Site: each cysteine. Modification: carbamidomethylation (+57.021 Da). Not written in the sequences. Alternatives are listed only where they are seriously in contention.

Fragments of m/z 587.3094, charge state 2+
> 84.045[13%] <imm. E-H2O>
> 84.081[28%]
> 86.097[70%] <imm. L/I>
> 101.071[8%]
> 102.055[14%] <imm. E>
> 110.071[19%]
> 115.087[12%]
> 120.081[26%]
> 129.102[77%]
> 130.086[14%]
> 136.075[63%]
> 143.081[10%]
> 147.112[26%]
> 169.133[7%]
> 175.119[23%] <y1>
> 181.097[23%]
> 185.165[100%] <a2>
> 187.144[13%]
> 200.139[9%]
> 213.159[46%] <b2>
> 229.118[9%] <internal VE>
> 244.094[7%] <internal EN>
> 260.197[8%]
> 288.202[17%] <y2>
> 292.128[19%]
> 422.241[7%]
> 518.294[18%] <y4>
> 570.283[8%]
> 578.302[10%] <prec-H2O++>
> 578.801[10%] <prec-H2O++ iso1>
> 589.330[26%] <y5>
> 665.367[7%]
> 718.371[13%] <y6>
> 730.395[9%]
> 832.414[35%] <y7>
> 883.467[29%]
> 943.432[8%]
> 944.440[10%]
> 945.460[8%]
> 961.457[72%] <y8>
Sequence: LVENEATEIR (99%)
Chemical formula: C49H84N14O19 | Theoretical neutral mass: 1172.6037 Da | Precursor error: +0.5 ppm | Bond coverage: 7 of 9 | Neutral mass: 1172.604 Da

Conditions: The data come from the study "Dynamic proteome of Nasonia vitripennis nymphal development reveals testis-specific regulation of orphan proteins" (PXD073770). Sample origin: Nasonia vitripennis. Proteolysis was carried out with trypsin. Measured on Q Exactive HF.